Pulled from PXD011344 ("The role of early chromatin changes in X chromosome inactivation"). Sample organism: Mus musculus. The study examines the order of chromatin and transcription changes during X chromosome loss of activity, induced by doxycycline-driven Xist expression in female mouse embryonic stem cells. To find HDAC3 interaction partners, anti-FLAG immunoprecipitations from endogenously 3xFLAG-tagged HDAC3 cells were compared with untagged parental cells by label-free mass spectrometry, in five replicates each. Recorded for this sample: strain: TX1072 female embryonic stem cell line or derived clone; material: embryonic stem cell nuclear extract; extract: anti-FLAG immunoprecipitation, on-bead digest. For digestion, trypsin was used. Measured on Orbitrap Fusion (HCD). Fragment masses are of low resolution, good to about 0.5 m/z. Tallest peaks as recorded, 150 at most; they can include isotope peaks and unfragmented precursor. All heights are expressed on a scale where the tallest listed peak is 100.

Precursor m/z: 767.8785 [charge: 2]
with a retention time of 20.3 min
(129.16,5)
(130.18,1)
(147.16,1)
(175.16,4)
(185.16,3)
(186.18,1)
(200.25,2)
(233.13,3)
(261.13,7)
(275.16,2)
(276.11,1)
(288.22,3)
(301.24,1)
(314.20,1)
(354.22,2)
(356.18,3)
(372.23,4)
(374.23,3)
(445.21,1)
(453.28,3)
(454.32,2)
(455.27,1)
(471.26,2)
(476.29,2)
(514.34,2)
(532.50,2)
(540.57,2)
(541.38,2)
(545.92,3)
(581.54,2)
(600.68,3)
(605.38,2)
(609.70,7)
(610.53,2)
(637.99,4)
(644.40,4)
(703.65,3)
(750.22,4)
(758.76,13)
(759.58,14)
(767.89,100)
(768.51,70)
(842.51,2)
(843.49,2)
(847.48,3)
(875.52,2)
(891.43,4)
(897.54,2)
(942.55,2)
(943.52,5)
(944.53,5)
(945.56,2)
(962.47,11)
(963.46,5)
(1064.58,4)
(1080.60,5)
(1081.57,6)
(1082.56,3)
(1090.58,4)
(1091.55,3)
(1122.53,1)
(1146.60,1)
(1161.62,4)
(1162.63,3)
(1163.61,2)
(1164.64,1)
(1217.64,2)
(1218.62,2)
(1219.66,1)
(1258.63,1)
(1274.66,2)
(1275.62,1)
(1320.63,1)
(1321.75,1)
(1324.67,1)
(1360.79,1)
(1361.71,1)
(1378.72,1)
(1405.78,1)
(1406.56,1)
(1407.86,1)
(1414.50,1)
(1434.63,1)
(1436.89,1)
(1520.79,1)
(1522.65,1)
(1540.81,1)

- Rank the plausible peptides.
  EMLAKDLEESQGGK
Reliability: 99%

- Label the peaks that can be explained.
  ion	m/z
y1	147.16
y5	476.29
y6	605.38
y8	847.48
y9	962.47
y10	1090.58
y10++	545.92
y11	1161.62
y11++	581.54
y13	1405.78
y13++	703.65
b3	374.23
b4	445.21
b10	1146.60
y1-H2O	129.16
y4-NH3	372.23
b3-H2O	356.18
a2	233.13
a13	1360.79
precursor-H2O++	758.76
y9 iso1	963.46
y10 iso1	1091.55
y11 iso1	1162.63

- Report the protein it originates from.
  Kazrin (Kazn, Q69ZS8), residues 102 to 115.

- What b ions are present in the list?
  b3, b4 and b10.

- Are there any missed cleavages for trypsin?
  The peptide has 1, after K5.

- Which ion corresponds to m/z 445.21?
  m/z 445.21 corresponds to b4, i.e. the first 4 residues (EMLA), charge 1+.